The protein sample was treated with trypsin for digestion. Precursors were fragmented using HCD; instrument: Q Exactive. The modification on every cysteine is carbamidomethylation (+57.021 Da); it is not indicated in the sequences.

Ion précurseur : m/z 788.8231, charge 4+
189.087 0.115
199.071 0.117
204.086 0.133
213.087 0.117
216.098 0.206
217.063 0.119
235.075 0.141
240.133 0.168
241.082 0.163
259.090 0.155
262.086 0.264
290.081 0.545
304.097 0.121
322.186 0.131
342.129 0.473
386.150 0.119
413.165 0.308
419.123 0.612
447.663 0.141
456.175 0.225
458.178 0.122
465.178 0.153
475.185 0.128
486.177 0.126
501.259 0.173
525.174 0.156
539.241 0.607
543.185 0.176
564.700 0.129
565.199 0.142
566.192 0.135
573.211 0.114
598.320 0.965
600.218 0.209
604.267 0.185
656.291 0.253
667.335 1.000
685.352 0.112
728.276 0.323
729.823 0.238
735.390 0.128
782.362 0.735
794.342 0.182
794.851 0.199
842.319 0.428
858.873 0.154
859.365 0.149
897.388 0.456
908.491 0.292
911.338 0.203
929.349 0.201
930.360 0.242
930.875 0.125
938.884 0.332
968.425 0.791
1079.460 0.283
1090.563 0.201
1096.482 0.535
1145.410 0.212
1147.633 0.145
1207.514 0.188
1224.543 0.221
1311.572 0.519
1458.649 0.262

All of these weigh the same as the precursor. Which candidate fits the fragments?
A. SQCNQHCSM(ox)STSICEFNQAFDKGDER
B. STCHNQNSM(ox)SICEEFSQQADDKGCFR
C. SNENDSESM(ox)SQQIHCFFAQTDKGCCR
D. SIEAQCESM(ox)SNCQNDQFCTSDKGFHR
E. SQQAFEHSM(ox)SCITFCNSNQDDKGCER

STCHNQNSM(ox)SICEEFSQQADDKGCFR (B).

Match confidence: very high
Annotated peaks: {"322.186": "y2+ +FR", "539.241": "y4+ +GC", "667.335": "y5+ +K", "782.362": "y6+ +D", "897.388": "y7+ +D", "968.425": "y8+ +A", "1096.482": "y9+ +Q", "1224.543": "y10+ +Q", "1311.572": "y11+ +S", "656.291": "y11++", "1458.649": "y12+ +F", "729.823": "y12++", "794.342": "y13++ +E", "858.873": "y14++ +E", "938.884": "y15++ +C", "189.087": "b2+ +ST", "486.177": "b4+ +CH", "600.218": "b5+ +N", "728.276": "b6+ +Q", "842.319": "b7+ +N", "929.349": "b8+ +S", "465.178": "b8++", "1079.460": "y9-NH3+", "1207.514": "y10-NH3+", "604.267": "y10-NH3++", "930.360": "y15-NH3++", "911.338": "b8-H2O+", "456.175": "b8-H2O++", "1145.410": "b10-H2O+", "573.211": "b10-H2O++", "458.178": "a4+", "216.098": "SQ internal", "217.063": "SM(ox)-H2O internal", "235.075": "SM(ox) internal", "262.086": "TC internal", "290.081": "CE internal", "419.123": "CEE internal", "566.192": "CEEF internal"}